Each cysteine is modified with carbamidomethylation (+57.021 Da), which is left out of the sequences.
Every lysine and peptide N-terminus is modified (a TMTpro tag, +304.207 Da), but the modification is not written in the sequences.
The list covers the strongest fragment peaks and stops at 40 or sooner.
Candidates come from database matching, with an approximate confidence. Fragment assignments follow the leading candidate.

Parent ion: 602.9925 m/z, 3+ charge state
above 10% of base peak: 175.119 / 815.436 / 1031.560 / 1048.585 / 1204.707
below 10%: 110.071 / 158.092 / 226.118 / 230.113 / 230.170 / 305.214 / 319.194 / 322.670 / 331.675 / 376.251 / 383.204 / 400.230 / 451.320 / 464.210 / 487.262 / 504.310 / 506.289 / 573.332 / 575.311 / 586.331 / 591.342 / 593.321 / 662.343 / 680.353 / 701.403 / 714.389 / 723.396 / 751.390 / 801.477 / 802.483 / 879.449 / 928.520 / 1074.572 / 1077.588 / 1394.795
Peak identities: 175.119: y(1)+ +R, 400.230: y(3)+ +PQ, 487.262: y(4)+ +S, 586.331: y(5)+ +V, 714.389: y(6)+ +Q, 815.436: y(7)+ +T, 928.520: y(8)+ +I, 506.289: b(3)+ +GSG, 593.321: b(4)+ +S, 680.353: b(5)+ +S, 751.390: b(6)+ +A, 879.449: b(7)+ +Q, 158.092: y(1)-NH3+, 383.204: y(3)-NH3+, 575.311: b(4)-H2O+, 662.343: b(5)-H2O+, 723.396: a(6)+, 305.214: cleaved tag
Candidates:
1. GSGSSAQITQVSPQR: confident
Chemical formula: C68[13C]7H128N22[15N]2O27
Theoretical neutral mass: 1805.9556 Da
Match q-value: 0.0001
From protein: Integrin beta-3 (Itgb3, O54890)
Taxon: Mus musculus
Measured neutral mass: 1805.956 Da
Residues whose order the peaks leave open: G1-G3, P13-Q14

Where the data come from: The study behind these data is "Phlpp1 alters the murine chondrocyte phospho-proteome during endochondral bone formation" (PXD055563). This one is from Mus musculus. Sample details: material: chondrocytes; extract: total protein (unenriched); fraction: 08. Cleavage enzyme: trypsin. Acquisition was done on Orbitrap Fusion Lumos.